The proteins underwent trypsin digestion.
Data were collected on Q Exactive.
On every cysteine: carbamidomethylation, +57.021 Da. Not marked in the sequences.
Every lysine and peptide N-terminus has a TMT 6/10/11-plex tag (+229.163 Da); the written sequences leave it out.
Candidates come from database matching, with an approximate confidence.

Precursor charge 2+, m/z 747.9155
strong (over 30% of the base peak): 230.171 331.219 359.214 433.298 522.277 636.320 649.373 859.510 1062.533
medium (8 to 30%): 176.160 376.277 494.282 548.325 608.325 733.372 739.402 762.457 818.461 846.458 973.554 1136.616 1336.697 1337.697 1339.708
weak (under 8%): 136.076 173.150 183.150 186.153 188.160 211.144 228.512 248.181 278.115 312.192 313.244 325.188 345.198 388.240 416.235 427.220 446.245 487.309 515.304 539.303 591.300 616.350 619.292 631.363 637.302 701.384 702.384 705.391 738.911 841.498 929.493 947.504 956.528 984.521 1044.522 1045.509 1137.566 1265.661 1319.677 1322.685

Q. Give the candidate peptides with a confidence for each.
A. EYNPITDGK, secure

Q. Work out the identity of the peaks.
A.
- 136.076: immonium Y
- 183.150: PI-CO internal
- 211.144: PI internal
- 230.171: intact tag
- 278.115: YN internal
- 312.192: PIT internal
- 325.188: y4(2+)
- 331.219: a1
- 359.214: b1
- 376.277: y1
- 427.220: PITD internal
- 433.298: y2
- 494.282: a2
- 522.277: b2
- 548.325: y3
- 608.325: a3
- 619.292: b3-NH3
- 631.363: y4-H2O
- 636.320: b3
- 649.373: y4
- 733.372: b4
- 738.911: precursor-H2O(2+)
- 739.402: precursor-NH3(2+)
- 762.457: y5
- 818.461: a5
- 841.498: y6-H2O
- 846.458: b5
- 859.510: y6
- 929.493: b6-H2O
- 947.504: b6
- 956.528: y7-NH3
- 973.554: y7
- 1044.522: b7-H2O
- 1045.509: b7-NH3
- 1062.533: b7
- 1136.616: y8

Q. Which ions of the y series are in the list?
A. y1, y2, y3, y4, y5, y6, y7 and y8.